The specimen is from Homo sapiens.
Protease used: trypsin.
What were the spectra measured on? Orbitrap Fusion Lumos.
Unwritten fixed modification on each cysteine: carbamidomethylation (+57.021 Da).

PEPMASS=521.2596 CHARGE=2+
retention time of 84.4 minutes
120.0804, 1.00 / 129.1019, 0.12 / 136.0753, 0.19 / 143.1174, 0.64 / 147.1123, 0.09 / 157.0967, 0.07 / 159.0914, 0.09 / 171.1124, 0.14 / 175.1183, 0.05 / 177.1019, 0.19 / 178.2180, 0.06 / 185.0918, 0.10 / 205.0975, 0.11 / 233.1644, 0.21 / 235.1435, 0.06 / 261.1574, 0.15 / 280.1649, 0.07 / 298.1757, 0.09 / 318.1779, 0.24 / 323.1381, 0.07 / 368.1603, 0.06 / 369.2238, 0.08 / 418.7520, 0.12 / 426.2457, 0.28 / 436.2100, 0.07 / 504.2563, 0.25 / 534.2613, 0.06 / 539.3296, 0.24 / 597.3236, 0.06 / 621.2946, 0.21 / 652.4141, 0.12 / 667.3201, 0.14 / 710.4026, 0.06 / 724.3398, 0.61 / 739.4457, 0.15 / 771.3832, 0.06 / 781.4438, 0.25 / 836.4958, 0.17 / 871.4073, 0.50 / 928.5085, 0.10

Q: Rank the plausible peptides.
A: GLFGYWGNK
Confidence: 0.99

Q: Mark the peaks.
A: {"147.1123": "y(1)", "261.1574": "y(2)", "504.2563": "y(4)", "667.3201": "y(5)", "871.4073": "y(7)", "436.2100": "y(7)++", "171.1124": "b(2)", "318.1779": "b(3)", "724.3398": "b(6)", "129.1019": "y(1)-H2O", "143.1174": "a(2)", "177.1019": "int FG-CO", "205.0975": "int FG", "368.1603": "int FGY", "120.0804": "F immonium", "136.0753": "Y immonium", "159.0914": "W immonium"}

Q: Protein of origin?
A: Inositol polyphosphate 5-phosphatase K (INPP5K, Q9BT40), residues 121 to 129.

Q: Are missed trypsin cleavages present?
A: Missed sites: 0.